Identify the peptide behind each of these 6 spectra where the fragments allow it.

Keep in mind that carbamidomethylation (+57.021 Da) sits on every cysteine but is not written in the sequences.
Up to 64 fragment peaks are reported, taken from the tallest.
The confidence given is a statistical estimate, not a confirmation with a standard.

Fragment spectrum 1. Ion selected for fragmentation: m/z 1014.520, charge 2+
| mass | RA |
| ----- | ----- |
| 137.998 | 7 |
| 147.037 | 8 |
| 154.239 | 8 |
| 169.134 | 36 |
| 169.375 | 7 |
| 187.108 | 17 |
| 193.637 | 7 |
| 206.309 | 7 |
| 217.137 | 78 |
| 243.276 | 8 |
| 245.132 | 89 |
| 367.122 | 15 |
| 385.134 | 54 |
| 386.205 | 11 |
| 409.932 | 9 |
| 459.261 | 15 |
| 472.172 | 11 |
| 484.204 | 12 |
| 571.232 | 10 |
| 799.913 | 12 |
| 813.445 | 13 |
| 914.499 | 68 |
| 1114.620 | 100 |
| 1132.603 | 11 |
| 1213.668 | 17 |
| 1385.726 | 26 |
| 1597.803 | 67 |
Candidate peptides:
#1 LMVSPDGDVTVTNDGAT(-18.01)ILK | 20%
#2 LMVSPDGDVTVTND(-18.01)GATILK | 15%
Peaks accounted for, taking the likeliest candidate: {"y8": 813.445, "y9": 914.499, "y11": 1114.620, "y12": 1213.668, "y14": 1385.726, "y16": 1597.803, "b2": 245.132, "a2": 217.137, "int. VS": 187.108, "int. PDGD": 385.134, "int. PDGDV": 484.204}

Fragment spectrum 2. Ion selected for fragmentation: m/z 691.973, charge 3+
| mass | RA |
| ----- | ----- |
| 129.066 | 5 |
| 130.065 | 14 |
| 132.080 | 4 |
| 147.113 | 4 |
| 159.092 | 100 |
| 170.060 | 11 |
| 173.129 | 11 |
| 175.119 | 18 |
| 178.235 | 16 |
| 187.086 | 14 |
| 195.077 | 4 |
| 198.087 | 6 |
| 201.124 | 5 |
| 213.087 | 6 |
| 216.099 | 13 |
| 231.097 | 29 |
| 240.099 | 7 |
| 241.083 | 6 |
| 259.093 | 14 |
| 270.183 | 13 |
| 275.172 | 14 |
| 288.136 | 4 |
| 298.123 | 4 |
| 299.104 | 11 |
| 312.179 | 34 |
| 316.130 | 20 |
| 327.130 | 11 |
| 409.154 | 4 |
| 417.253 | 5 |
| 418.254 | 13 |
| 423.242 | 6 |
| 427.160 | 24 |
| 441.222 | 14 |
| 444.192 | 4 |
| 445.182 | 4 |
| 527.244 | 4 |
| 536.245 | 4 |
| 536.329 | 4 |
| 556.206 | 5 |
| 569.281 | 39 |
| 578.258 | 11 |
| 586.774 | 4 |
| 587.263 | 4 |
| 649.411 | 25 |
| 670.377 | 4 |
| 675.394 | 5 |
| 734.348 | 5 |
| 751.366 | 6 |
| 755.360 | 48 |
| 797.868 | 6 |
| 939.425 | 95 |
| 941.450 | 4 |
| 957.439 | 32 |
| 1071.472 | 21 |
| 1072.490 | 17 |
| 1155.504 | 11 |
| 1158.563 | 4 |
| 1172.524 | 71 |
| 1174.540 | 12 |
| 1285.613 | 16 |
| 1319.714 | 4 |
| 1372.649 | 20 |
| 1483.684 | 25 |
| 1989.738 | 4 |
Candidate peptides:
#1 EEWEQSITNW(+15.99)WQEHR | 75%
Peaks accounted for: {"y1": 175.119, "y2": 312.179, "y3": 441.222, "y4": 569.281, "y5": 755.360, "y6": 957.439, "y7": 1071.472, "y7++": 536.245, "y8": 1172.524, "y8++": 586.774, "y9": 1285.613, "y10": 1372.649, "b2": 259.093, "y6-H2O": 939.425, "y7-H2O++": 527.244, "y8-NH3": 1155.504, "y8-NH3++": 578.258, "y11-NH3": 1483.684, "b2-H2O": 241.083, "b3-H2O": 427.160, "b4-H2O": 556.206, "a2": 231.097, "int. SI-CO": 173.129, "int. QS-H2O": 198.087, "int. SI": 201.124, "int. QS": 216.099, "int. EW-CO": 288.136, "int. EW": 316.130, "int. WEQ": 444.192, "W immonium": 159.092}

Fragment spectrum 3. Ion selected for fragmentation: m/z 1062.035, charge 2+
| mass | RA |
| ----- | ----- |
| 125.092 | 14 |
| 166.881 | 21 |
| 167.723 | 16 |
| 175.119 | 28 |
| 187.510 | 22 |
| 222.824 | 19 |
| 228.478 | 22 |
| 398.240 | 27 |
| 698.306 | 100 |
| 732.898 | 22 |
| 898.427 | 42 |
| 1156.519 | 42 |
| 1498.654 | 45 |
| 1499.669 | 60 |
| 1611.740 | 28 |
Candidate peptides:
#1 GLGGILLEDVQESLPHCER selected as M+1 | 90%
Peaks accounted for: {"y1": 175.119, "y5": 698.306, "y7": 898.427, "y12": 1498.654, "y13": 1611.740, "b5": 398.240, "y12 isotope": 1499.669}

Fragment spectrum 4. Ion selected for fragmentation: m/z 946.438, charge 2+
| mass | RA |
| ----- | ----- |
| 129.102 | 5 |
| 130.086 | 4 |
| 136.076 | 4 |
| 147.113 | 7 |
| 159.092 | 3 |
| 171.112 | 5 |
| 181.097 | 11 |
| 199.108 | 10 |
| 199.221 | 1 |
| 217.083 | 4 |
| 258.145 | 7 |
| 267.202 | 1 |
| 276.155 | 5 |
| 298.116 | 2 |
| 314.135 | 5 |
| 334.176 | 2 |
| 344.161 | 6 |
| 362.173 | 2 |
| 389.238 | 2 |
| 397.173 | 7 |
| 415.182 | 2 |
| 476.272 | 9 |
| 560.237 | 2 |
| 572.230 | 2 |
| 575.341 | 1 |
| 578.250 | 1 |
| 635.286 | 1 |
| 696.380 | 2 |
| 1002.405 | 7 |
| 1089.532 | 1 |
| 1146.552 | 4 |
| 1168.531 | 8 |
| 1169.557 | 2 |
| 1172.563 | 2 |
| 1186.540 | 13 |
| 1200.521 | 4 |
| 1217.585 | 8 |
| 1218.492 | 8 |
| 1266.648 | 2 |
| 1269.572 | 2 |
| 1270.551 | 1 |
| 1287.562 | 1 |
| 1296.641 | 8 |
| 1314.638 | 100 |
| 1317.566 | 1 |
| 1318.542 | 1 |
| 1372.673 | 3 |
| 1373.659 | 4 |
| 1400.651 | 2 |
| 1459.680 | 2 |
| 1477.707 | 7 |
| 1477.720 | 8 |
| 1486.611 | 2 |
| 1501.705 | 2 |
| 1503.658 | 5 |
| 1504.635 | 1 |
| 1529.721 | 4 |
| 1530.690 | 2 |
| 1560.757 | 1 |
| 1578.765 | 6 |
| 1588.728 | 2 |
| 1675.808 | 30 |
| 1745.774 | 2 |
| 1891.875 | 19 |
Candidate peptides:
#1 TDPTYPAGFMDVVSIEK with a sodium ion in place of a proton (+21.982 Da); the site is not settled | 90%
Peaks accounted for: {"y1": 147.113, "y2": 276.155, "y3": 389.238, "y4": 476.272, "y5": 575.341, "y9": 1089.532, "y10": 1146.552, "y11": 1217.585, "y12": 1314.638, "y13": 1477.707, "y14": 1578.765, "y15": 1675.808, "b2": 217.083, "b3": 314.135, "b4": 415.182, "b5": 578.250, "b11": 1218.492, "b12": 1317.566, "b14": 1503.658, "b16": 1745.774, "y1-H2O": 129.102, "y1-NH3": 130.086, "y2-H2O": 258.145, "y12-H2O": 1296.641, "y13-H2O": 1459.680, "y14-H2O": 1560.757, "b4-H2O": 397.173, "b5-H2O": 560.237, "precursor": 1891.875, "int. PT-CO": 171.112, "int. PT-H2O": 181.097, "int. PT": 199.108, "int. PTY-H2O": 344.161, "int. PTY": 362.173, "Y immonium": 136.076}

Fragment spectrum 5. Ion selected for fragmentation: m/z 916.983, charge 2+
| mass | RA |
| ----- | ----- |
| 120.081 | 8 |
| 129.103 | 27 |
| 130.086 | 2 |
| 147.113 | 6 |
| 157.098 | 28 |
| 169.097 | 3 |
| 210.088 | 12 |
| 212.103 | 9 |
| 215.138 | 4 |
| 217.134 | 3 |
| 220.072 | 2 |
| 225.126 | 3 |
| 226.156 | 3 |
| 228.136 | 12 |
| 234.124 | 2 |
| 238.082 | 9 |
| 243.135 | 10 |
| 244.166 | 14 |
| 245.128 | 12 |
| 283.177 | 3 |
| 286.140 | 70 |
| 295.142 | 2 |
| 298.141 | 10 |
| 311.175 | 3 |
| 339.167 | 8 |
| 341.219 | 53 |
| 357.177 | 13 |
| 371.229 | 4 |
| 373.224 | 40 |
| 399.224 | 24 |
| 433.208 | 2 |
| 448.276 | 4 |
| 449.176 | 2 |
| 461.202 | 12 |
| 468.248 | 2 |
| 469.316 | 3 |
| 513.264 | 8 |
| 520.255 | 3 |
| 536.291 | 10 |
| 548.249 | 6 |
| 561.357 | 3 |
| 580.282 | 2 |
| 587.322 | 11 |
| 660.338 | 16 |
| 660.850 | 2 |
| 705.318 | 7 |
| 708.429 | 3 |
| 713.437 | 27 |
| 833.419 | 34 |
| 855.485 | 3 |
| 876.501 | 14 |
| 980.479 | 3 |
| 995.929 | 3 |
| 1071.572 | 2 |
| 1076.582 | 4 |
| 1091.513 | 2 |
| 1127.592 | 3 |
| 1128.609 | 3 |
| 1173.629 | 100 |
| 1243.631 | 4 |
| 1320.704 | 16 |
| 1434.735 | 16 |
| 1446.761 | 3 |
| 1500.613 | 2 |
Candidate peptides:
#1 (+43.01)-IEINFPAEYPFKPPK | 90%
Peaks accounted for: {"y1": 147.113, "y2": 244.166, "y3": 341.219, "y4": 469.316, "y6": 713.437, "y7": 876.501, "y9": 1076.582, "y10": 1173.629, "y10++": 587.322, "y11": 1320.704, "y11++": 660.850, "y12": 1434.735, "b1": 157.098, "b2": 286.140, "b3": 399.224, "b4": 513.264, "b5": 660.338, "y1-NH3": 130.086, "y2-H2O": 226.156, "a1": 129.103, "a3": 371.229, "int. PA": 169.097, "int. EI-CO": 215.138, "int. FP-CO": 217.134, "int. EI-H2O": 225.126, "int. IN": 228.136, "int. EI": 243.135, "int. FP": 245.128, "int. PAE": 298.141, "int. EIN-H2O": 339.167, "int. EIN": 357.177, "int. PFK": 373.224, "int. PAEY": 461.202, "int. YPFK": 536.291, "F immonium": 120.081}

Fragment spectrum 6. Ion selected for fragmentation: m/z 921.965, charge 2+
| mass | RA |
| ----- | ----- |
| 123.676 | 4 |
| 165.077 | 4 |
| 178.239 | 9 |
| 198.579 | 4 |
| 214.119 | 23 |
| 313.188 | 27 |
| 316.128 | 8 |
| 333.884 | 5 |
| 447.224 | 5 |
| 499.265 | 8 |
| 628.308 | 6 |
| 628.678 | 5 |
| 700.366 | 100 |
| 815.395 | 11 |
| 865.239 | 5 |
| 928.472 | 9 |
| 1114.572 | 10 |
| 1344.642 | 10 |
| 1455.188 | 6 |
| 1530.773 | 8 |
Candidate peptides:
#1 (+43.01)-GLVWETSVLDPEEGIR | 90%
Peaks accounted for: {"y6": 700.366, "y7": 815.395, "y8": 928.472, "y10": 1114.572, "b2": 214.119, "b3": 313.188, "b4": 499.265, "b5": 628.308, "int. WE": 316.128}

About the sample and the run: Organisms in this study: Spodoptera frugiperda and Trichoplusia ni. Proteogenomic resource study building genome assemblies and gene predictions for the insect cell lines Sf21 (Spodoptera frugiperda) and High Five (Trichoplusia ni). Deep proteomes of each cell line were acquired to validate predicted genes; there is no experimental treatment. Digest: trypsin. Peaks come from MaxQuant's processed lists, in which most multiply charged fragments are given as 1+.